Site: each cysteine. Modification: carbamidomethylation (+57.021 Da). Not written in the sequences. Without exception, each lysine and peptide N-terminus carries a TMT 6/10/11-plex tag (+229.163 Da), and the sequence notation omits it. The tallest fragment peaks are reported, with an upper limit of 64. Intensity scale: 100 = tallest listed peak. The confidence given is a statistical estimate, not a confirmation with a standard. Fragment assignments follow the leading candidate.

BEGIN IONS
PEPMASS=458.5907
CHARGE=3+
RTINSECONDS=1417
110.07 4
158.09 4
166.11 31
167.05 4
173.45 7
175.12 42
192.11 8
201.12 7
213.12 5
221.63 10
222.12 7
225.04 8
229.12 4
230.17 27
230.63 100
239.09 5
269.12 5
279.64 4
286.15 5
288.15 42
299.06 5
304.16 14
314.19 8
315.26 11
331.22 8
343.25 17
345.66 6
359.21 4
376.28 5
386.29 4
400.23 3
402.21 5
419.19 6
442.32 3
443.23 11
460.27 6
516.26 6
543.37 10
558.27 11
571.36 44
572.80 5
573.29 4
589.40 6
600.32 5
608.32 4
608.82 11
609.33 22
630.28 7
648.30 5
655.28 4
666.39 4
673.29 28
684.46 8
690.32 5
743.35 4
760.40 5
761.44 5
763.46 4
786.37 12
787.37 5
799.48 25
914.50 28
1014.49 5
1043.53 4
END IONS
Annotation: 175.12 [y1], 331.22 [y2], 166.11 [y2²⁺], 460.27 [y3], 230.63 [y3²⁺], 288.15 [y4²⁺], 690.32 [y5], 345.66 [y5²⁺], 402.21 [y6²⁺], 516.26 [y8²⁺], 343.25 [b1], 571.36 [b3], 799.48 [b5], 914.50 [b6], 1043.53 [b7], 158.09 [y1-NH3], 314.19 [y2-NH3], 443.23 [y3-NH3], 221.63 [y3-H2O²⁺], 222.12 [y3-NH3²⁺], 558.27 [y4-NH3], 279.64 [y4-NH3²⁺], 673.29 [y5-NH3], 786.37 [y6-NH3], 1014.49 [y8-NH3], 315.26 [a1], 543.37 [a3], 201.12 [internal DI-CO], 229.12 [internal DI], 286.15 [internal ER], 230.17 [whole tag]
Sequence: LDILDDERR, probability 0.99
Elemental formula: C55[13C]4H101N16[15N]O20
Theoretical neutral mass: 1372.7513 Da
Error: -0.8 ppm
Share of listed intensity explained: 73%
Backbone bonds with an ion: 7 of 8
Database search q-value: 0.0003
Measured neutral mass: 1372.750 Da
Stretches of unproven order: D2-I3

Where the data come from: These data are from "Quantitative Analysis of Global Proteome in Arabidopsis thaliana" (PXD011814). Sample: Arabidopsis thaliana. Sample details: material: seedling. The proteins underwent trypsin digestion. Fragmentation was carried out by HCD, with Q Exactive as the instrument.